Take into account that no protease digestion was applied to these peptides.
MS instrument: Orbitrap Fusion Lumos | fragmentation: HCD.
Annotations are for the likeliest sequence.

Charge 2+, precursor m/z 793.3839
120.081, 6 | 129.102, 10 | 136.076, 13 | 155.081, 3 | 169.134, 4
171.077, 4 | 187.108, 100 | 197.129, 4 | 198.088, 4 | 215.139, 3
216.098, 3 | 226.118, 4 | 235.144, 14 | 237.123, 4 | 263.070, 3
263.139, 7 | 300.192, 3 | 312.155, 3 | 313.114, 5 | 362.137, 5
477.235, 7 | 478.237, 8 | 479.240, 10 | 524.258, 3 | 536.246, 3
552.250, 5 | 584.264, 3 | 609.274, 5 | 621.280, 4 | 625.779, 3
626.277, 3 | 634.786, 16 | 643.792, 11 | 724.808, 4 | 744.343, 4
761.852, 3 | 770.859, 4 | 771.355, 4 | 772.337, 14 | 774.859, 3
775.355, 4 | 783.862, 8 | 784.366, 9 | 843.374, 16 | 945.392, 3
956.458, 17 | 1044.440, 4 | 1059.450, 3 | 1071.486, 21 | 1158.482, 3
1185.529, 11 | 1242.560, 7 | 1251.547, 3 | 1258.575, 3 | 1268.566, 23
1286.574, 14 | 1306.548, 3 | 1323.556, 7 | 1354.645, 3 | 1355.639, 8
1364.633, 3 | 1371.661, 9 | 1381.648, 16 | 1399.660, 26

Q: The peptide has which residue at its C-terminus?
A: That is alanine (A).

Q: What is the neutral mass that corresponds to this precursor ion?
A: Neutral mass = 2 × (m/z − 1.00728) = 1584.753 Da.

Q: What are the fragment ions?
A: 187.11 -> y2; 300.19 -> y3; 552.25 -> b5; 609.27 -> b6; 772.34 -> b7; 843.37 -> b8; 956.46 -> b9; 1071.49 -> b10; 536.25 -> b10²⁺; 1185.53 -> b11; 1286.57 -> b12; 643.79 -> b12²⁺; 1399.66 -> b13; 155.08 -> b2-H2O; 584.26 -> b11-H2O²⁺; 1268.57 -> b12-H2O; 634.79 -> b12-H2O²⁺; 1381.65 -> b13-H2O; 524.26 -> a5; 744.34 -> a7; 1258.58 -> a12; 1371.66 -> a13; 197.13 -> int TL-H2O; 198.09 -> int NT-H2O; 215.14 -> int TL; 216.10 -> int NT; 136.08 -> Y immonium

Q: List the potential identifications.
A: TAQNHGYALDNTLPA
How sure: 0.99